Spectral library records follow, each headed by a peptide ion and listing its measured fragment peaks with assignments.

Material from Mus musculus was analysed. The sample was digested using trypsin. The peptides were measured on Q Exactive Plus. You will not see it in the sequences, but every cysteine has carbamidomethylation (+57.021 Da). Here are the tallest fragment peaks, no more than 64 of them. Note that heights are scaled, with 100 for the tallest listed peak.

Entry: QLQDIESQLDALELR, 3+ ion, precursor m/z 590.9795
123.0807 4
127.0861 5
129.0654 4
149.5305 4
155.0808 16
156.5626 4
158.0918 23 y1-NH3
169.0857 4
175.1185 32 y1
181.0603 5
183.1489 6
197.1287 6
198.0861 4 internal-SQ-H2O
199.0703 4
199.1075 7
201.1232 7 internal-DI-CO
205.9415 4
214.1535 5 a2
216.0973 19 internal-SQ
225.1223 4 b2-NH3
227.1028 8
229.1172 8 internal-DI
243.1324 4 internal-IE
244.0927 5 internal-QD
268.1648 4
271.1757 6 y2-NH3
285.6663 7
288.2024 35 y2
299.1700 7
300.1543 6 internal-LDA
327.1303 4
333.7176 5
337.1843 4
353.1797 6 b3-NH3
355.1996 5
364.1844 4
370.2082 4 b3
412.2197 5
417.2434 23 y3
451.1855 5
456.2922 61
467.2227 7 b4-H2O
468.2085 26 b4-NH3
469.2050 4
485.2338 23 b4
530.3268 19 y4
580.3055 9 b5-H2O
581.2946 16 b5-NH3
598.3168 20 b5
599.5433 6
601.3642 58 y5
664.0410 4
666.4279 61
709.3551 7 b6-H2O
716.3920 100 y6
723.4483 58
727.3633 8 b6
829.4716 40 y7
836.5350 27
936.4748 6
940.5031 5 y8-NH3
956.5987 4
1044.5868 6
1062.6271 27
ID confidence: 99%

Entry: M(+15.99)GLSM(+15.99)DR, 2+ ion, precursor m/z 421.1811
66.0468 11
66.0507 5
70.0657 3
72.0814 55
74.0607 54
84.0448 2
84.0813 6
86.0969 100 immonium L/I
110.0715 2
113.0710 6
129.1022 16
136.0756 80
141.0659 8 b2-CH4SO
147.1128 3
155.1179 3
158.0926 3 y1-NH3
175.1188 26 y1
177.0691 14 a2
181.0966 7
188.0377 3
198.1228 2
205.0639 30 b2
209.0922 3
218.0591 3
226.1181 9
226.1543 18
235.1440 18
249.1597 28
254.1499 14 b3-CH4SO
261.1544 3
262.6113 2 y4^2+
263.1402 2
273.1183 2 y2-NH3
290.1464 12 y2
305.1821 3
318.1481 10 b3
320.6556 2
325.6480 6
334.6564 2
343.6705 2
347.6606 7 y6^2+
348.1861 6
357.1824 42
357.6452 5
373.1832 6 y3-CH4SO
379.6578 3
380.1761 7
389.1813 40 precursor-CH4SO^2+
406.2296 16
437.1811 11 y3
460.2148 46 y4-CH4SO
508.2176 2
521.2585 6
524.2123 62 y4
565.2395 30
573.2976 8 y5-CH4SO
578.2758 15
630.3184 17 y6-CH4SO
637.2918 11 y5
640.3062 19
694.3195 18 y6
704.3049 18
728.3047 12
741.3387 5
ID confidence: 99%